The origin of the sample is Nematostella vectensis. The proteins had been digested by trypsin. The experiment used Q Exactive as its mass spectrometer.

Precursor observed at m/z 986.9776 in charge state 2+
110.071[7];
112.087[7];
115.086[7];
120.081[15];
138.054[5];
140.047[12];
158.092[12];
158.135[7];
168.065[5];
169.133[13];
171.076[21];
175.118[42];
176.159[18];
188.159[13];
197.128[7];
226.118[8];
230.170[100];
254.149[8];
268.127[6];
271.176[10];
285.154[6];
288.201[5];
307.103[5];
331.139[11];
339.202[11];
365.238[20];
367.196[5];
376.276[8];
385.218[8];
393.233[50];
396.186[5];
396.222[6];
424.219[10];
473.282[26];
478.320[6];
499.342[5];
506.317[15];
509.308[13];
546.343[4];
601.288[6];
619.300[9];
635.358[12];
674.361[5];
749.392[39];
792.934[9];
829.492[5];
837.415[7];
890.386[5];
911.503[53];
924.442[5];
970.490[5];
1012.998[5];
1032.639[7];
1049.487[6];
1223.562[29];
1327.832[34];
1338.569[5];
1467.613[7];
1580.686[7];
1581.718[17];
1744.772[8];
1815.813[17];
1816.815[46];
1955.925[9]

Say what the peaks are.
175.118 = y1+ +R, 288.201 = y2+ +L, 473.282 = y4+ +AN, 749.392 = y6+ +FE, 1049.487 = y9+ +GQD, 1223.562 = y11+ +SS, 1338.569 = y12+ +D, 1467.613 = y13+ +E, 393.233 = b1+ +(+229.16)-Y, 506.317 = b2+ +I, 635.358 = b3+ +E, 837.415 = b5+ +DS, 924.442 = b6+ +S, 158.092 = y1-NH3+, 271.176 = y2-NH3+, 385.218 = y3-NH3+, 365.238 = a1+, 478.320 = a2+, 112.087 = imm(R-NH3), 120.081 = imm(F), 230.170 = tag ion

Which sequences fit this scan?
(+229.16)-YIEDSSGQDFEANLR
Conf.: very strong
Close rivals: none